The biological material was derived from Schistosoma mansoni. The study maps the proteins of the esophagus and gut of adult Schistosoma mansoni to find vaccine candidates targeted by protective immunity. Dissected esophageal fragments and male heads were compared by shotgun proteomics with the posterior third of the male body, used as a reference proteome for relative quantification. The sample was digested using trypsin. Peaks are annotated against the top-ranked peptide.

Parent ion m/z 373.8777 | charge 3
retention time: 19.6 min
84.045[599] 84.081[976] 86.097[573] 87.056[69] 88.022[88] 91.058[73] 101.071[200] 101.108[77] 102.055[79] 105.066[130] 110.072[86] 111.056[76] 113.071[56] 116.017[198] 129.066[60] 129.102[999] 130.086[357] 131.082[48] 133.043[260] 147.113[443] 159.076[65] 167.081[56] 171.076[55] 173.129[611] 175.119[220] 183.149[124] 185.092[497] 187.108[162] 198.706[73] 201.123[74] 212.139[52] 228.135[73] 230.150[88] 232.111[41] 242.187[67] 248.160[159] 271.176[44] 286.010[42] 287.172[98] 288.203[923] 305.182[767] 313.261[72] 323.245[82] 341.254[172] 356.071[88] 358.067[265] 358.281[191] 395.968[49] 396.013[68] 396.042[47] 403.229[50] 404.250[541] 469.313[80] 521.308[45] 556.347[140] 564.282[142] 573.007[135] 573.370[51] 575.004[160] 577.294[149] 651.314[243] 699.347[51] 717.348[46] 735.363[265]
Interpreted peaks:
  147.11 y1
  248.16 y2
  305.18 y3
  404.25 y4
  564.28 y5
  651.31 y6
  242.19 b2
  341.25 b3
  469.31 b4
  556.35 b5
  129.10 y1-H2O
  130.09 y1-NH3
  230.15 y2-H2O
  287.17 y3-H2O
  323.25 b3-H2O
  699.35 b6-NH3
  101.11 a1
  313.26 a3
  84.05 immonium Q-NH3
  84.08 immonium K-NH3
  86.10 immonium L/I
  101.07 immonium Q
  133.04 immonium C(cam)
Proposed peptides:
  KIVQSC[+57.0215]VGTK, firm
Modified residues: carbamidomethylation on C6; Formula: C47H86N14O15S; Calculated mass: 1118.6118 Da; Mass error: -0.5 ppm; Species: Schistosoma mansoni